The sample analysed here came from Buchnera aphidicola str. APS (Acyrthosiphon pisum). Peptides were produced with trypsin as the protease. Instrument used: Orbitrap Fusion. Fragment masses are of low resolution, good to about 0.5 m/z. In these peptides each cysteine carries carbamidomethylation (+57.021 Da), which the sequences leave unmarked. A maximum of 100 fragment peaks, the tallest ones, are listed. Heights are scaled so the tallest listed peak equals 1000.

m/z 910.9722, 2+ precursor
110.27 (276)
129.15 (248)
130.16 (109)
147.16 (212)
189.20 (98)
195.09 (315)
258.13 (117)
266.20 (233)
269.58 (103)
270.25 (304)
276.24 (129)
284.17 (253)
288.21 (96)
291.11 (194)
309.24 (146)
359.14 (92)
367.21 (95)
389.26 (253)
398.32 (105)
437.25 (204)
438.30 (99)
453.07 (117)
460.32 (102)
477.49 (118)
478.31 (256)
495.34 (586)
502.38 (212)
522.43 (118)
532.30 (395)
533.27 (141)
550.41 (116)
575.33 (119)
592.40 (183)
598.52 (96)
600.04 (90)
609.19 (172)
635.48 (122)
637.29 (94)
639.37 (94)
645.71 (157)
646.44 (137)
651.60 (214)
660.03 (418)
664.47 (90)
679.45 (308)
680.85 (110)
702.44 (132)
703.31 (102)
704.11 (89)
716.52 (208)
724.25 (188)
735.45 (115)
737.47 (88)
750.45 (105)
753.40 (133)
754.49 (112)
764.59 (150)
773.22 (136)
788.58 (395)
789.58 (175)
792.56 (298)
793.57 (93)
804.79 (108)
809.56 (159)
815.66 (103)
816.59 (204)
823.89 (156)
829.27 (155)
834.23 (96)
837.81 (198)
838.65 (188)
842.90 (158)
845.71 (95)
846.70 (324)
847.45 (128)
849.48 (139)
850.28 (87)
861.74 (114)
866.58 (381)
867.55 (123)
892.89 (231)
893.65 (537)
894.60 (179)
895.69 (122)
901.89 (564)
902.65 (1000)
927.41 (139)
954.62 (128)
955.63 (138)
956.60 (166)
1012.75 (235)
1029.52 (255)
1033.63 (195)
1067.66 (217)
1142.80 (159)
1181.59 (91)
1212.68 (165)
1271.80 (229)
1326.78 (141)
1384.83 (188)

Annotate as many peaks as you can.
y1 147.16, y2 284.17, y3 398.32, y4 495.34, y7 809.56, y8 866.58, y9 1029.52, y10 1142.80, y11 1271.80, y12 1384.83, b2 195.09, b3 309.24, b4 437.25, b5 550.41, b6 679.45, b7 792.56, b8 955.63, b9 1012.75, b11 1212.68, b12 1326.78, y1-H2O 129.15, y2-H2O 266.20, y5-NH3 592.40, b3-H2O 291.11, b5-H2O 532.30, a5 522.43, a7 764.59, y4-NH3 or b8^2+ 478.31, parent-H2O^2+ 901.89, b7 13C 793.57, y8 13C 867.55

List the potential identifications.
HGNKLELYGSINPNHK
Probability: 99%

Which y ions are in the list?
y1, y2, y3, y4, y7, y8, y9, y10, y11 and y12.